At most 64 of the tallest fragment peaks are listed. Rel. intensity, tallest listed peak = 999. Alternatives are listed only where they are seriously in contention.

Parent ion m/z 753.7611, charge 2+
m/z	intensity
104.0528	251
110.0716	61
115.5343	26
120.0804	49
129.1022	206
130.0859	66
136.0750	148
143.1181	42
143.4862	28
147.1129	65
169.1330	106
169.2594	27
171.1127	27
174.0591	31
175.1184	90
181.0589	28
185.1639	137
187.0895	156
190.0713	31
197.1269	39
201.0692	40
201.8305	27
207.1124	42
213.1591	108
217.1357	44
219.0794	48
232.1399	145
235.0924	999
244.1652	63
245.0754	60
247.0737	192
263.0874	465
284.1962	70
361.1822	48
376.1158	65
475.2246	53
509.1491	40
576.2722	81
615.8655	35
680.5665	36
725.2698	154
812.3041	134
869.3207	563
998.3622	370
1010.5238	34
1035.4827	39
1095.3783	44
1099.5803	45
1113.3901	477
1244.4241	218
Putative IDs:
1) C(mmts)LMDEGSC(mmts)TNEGR (prob. 99%)
PTMs: methylthio (MMTS) blocking on C1 and methylthio (MMTS) blocking on C8
Molecular formula: C54H91N17O23S5
Monoisotopic mass: 1505.5077 Da
Order taken from the database: C1-L2
Annotation: 104.0528 -> Imm-M, 175.1184 -> y_1, 219.0794 -> int MD-CO, 232.1399 -> y_2, 235.0924 -> a_2, 245.0754 -> b_2-H2O, 247.0737 -> int MD, 263.0874 -> b_2, 361.1822 -> y_3, 376.1158 -> b_3-H2O, 475.2246 -> y_4, 509.1491 -> b_4, 576.2722 -> y_5, 725.2698 -> y_6, 812.3041 -> y_7, 869.3207 -> y_8, 998.3622 -> y_9, 1095.3783 -> y_10-H2O, 1113.3901 -> y_10, 1244.4241 -> y_11

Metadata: Sample organism: Diaphorina citri. Enzyme used for proteolysis: trypsin. The measurements were made on Q Exactive.